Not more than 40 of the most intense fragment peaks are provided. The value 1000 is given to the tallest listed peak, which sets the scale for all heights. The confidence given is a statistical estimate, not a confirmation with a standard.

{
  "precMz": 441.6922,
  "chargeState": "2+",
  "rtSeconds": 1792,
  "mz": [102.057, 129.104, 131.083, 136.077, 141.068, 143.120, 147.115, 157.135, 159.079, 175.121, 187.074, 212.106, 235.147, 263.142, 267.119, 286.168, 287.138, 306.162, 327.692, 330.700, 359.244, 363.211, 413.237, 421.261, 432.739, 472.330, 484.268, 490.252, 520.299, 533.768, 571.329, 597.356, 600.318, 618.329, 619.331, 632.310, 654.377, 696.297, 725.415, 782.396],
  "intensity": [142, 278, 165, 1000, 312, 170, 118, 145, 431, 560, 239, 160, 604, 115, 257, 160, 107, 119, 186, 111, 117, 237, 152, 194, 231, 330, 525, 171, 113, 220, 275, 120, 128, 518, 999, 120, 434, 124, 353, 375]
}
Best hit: GEDWTM[+15.9949]K, strong
Mods: oxidation on M6 | Error: +12.4 ppm | Intensity explained: 11% | Bonds covered: 2 of 6 | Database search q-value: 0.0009 | Precursor neutral mass: 881.370 Da
Fragment assignments: y1-H2O = 129.10 | y1 = 147.12 | a2 = 159.08 | b2 = 187.07 | y5 = 696.30

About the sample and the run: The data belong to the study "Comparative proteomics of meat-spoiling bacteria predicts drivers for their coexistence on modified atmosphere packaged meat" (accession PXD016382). Sample details: material: bacterial cells; medium: meat simulation medium; time: exponential growth phase. Peptides were produced with trypsin as the protease. Instrument: Q Exactive HF-X (fragmentation by HCD).